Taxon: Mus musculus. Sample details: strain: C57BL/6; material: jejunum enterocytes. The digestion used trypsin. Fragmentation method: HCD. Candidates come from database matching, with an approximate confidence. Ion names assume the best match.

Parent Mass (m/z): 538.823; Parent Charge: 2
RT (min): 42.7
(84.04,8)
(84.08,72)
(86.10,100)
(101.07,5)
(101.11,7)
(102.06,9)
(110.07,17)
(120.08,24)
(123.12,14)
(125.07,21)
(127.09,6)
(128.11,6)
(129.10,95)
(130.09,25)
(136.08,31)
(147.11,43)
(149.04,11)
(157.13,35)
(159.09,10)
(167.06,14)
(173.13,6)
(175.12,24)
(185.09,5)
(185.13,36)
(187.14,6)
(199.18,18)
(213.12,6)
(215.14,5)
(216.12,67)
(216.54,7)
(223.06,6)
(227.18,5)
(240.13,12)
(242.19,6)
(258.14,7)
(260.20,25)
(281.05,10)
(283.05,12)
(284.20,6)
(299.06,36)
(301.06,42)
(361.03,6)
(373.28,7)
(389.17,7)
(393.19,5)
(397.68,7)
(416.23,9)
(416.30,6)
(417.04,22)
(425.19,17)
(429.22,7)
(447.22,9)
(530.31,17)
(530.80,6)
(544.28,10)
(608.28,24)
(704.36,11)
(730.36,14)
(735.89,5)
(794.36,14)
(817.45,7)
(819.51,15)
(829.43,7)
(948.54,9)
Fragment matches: {"86.10": "Imm-L/I", "129.10": "y1-H2O", "84.08": "Imm-K-NH3", "147.11": "y1", "130.09": "y1-NH3", "260.20": "y2", "530.31": "prec-NH3^2+", "819.51": "y7", "240.13": "b2-H2O", "704.36": "b6", "102.06": "Imm-E", "948.54": "y8", "447.22": "int. TMTL", "84.04": "Imm-E-H2O", "101.11": "a1", "258.14": "b2", "817.45": "b7", "373.28": "y3", "242.19": "y2-H2O"}
Sequence: KETMTLILK
Posterior probability: 99%
Modifications: none | Chemical formula: C48H89N11O14S | Theoretical neutral mass: 1075.6311 Da | Share of listed intensity explained: 42% | Cleavages seen: 5 of 8 | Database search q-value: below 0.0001 | Organism: Mus musculus | Measured neutral mass: 1075.631 Da | Residues the ladder does not order: T3-L6